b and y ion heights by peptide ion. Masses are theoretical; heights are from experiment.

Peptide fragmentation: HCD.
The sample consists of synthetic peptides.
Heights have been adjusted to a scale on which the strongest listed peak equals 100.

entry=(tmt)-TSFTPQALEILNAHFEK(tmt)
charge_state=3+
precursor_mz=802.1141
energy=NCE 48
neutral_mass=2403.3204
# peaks
[331.218,11] (b1)
[376.276,28] (y1)
[395.226,3] (y4^2)
[418.250,23] (b2)
[505.318,25] (y2)
[565.318,41] (b3)
[652.387,31] (y3)
[665.372,5] (y9^2)
[666.366,100] (b4)
[789.446,7] (y4)
[860.483,3] (y5)
[891.477,17] (b6)
[962.514,17] (b7)
[974.526,2] (y6)
[1075.599,3] (b8)
[1204.641,5] (b9)

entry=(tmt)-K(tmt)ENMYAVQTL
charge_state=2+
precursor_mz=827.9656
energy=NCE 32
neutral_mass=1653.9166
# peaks
[132.102,7] (y1)
[233.150,7] (y2)
[361.208,3] (y3)
[562.812,55] (b5^2)
[587.428,4] (b1)
[598.331,100] (b6^2)
[647.865,45] (b7^2)
[711.894,31] (b8^2)
[716.471,2] (b2)
[762.418,5] (b9^2)
[830.514,5] (b3)
[961.554,6] (b4)
[1124.617,9] (b5)
[1195.655,14] (b6)
[1294.723,9] (b7)

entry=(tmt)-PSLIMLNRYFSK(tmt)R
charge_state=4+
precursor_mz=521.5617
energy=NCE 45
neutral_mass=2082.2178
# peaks
[175.119,78] (y1)
[207.141,6] (y3^3)
[310.208,4] (y3^2)
[414.255,90] (b2)
[465.274,17] (y5^2)
[519.636,4] (y10^3)
[527.339,100] (b3)
[543.325,3] (y6^2)
[577.849,5] (b8^2)
[637.043,7] (b12^3)
[640.423,51] (b4)
[656.888,4] (y8^2)
[722.408,14] (y9^2)
[766.477,4] (y4)
[771.464,20] (b5)
[778.950,12] (y10^2)
[835.492,4] (y11^2)
[879.008,21] (y12^2)

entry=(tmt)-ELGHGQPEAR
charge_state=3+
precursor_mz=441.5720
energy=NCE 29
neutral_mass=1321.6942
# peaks
[175.119,17] (y1)
[236.629,12] (y4^2)
[246.156,39] (y2)
[333.692,54] (b4^2)
[359.213,8] (b1)
[362.203,46] (b5^2)
[375.199,2] (y3)
[397.699,12] (y7^2)
[426.232,64] (b6^2)
[472.251,100] (y4)
[482.752,5] (y9^2)
[529.318,68] (b3)
[539.280,9] (b8^2)
[574.799,2] (b9^2)
[600.310,10] (y5)
[657.331,64] (y6)
[666.377,10] (b4)
[723.399,15] (b5)
[851.457,3] (b6)